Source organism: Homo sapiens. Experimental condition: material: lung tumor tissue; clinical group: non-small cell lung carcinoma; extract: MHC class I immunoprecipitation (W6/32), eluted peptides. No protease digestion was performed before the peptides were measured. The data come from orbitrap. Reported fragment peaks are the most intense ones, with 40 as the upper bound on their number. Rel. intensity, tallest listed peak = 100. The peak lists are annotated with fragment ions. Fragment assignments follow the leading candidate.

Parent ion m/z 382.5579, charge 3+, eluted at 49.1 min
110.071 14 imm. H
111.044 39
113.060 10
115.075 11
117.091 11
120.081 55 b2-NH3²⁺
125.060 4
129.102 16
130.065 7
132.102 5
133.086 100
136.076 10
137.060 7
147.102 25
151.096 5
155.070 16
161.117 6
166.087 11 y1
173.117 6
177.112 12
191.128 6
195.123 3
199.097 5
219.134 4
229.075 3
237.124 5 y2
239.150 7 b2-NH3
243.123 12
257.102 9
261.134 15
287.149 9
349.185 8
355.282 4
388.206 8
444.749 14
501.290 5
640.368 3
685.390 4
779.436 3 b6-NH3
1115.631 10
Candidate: VRHQFKIAF - fairly confident
Chemical formula: C55H84N16O11 | Calculated monoisotopic mass: 1144.6505 Da | Intensity explained: 19% | Protein's organism: Homo sapiens | Observed mass: 1144.652 Da | Order not shown by the fragments: V1-I7